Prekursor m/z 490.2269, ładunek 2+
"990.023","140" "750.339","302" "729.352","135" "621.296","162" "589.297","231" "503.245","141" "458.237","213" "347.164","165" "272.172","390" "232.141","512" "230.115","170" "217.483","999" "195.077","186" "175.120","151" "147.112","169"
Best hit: TQEYPEGR
Match confidence: secure, 99%
Modifications: none
Calculated monoisotopic mass: 978.4407 Da
Matched intensity: 37%
Bond coverage: 5 of 7
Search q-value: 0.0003
Protein: Acetyl-CoA carboxylase 2 (ACACB, O00763)
Protein positions: 1779-1786
Measured neutral mass: 978.439 Da
Explained peaks: 175.120 [y1] | 230.115 [b2] | 232.141 [y2] | 458.237 [y4] | 621.296 [y5] | 750.339 [y6]

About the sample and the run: Species of origin: Homo sapiens. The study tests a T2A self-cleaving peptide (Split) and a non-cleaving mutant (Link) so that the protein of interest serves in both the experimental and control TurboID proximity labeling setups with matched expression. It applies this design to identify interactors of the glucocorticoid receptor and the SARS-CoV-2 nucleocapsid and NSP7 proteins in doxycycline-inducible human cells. Experimental condition: material: cells; extract: streptavidin pull-down of biotinylated proteins. The peptides come from proteins digested with trypsin. Instrument of acquisition: Q Exactive HF. The peak lists were processed by MaxQuant, which moves fragments of known charge to their 1+ m/z.